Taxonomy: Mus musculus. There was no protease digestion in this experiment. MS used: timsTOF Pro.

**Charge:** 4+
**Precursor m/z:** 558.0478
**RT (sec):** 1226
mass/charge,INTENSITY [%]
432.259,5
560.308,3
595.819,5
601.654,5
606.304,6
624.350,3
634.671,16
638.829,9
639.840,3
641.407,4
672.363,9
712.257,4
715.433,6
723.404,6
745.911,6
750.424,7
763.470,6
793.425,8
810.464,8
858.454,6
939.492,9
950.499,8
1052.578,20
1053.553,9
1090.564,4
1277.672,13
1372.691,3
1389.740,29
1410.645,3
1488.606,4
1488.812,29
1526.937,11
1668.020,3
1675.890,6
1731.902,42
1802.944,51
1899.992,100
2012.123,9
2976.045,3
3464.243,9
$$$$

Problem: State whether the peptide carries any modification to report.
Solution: No modification to report.

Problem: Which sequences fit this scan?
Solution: CLLPAGWVLSHLESYKKRE [99%]

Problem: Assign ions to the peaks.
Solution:
432.259: y3
723.404: y5
939.492: y7
1052.578: y8
638.829: y10(2+)
1389.740: y11
1488.812: y12
1731.902: y14
1802.944: y15
601.654: y15(3+)
1899.992: y16
950.499: y16(2+)
793.425: y6-17
1372.691: y11-17
624.350: internal PAGWVL

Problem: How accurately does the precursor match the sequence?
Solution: By calculation the m/z is 558.0517, which means an error of -6.9 ppm.

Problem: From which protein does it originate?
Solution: Cytochrome c oxidase subunit 8A, mitochondrial (Cox8a, Q64445), residues 51 to 69.

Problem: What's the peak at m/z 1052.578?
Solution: m/z 1052.578 is assigned as y8, that is, the last 8 residues (LESYKKRE), charge 1+.